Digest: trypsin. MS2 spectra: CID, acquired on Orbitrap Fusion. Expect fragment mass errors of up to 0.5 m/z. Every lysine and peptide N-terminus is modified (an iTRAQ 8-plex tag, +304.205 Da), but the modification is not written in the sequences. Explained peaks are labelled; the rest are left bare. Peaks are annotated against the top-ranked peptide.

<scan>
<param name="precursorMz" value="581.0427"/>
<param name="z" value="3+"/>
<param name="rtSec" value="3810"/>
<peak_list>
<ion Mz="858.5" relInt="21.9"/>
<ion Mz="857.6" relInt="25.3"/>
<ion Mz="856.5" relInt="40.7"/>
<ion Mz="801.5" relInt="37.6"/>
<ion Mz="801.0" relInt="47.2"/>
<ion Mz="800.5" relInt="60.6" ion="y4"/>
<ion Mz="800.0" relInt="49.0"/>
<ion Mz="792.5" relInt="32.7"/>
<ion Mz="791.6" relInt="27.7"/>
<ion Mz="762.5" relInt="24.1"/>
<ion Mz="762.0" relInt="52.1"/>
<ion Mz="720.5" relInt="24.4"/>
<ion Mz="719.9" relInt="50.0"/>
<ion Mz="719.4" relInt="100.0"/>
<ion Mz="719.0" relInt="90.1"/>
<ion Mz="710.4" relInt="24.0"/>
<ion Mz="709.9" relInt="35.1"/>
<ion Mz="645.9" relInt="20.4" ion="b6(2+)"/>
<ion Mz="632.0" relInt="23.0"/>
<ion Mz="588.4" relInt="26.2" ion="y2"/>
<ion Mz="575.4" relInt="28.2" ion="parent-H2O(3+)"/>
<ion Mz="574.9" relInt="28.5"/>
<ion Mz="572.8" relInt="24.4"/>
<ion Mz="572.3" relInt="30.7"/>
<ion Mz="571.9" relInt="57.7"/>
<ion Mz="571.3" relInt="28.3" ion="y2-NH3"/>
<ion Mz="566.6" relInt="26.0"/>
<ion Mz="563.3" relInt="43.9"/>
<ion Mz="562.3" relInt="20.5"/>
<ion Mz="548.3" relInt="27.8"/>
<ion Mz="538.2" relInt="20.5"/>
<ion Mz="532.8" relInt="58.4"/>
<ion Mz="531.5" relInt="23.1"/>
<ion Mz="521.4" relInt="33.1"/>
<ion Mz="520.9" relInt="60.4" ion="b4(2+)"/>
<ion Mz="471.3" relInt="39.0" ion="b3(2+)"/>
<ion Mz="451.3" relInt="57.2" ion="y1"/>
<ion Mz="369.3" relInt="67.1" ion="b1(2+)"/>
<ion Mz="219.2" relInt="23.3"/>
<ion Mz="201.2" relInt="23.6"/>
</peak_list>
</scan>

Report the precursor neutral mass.
It comes to 1740.106 Da, via (m/z − 1.00728) × 3.

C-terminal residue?
Lysine, i.e. K.

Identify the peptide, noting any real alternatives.
KGFVLHK (prob. 0.95)

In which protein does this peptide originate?
SERPINE1 mRNA-binding protein 1 (Serbp1, Q6AXS5), residues 320 to 326.

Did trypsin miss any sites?
Cleavage did not occur after K1; the total is 1.

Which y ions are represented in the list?
y1, y2 and y4.

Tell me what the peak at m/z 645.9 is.
mz=645.9; ion=b6(2+); description=the first 6 residues (KGFVLH), charge 2+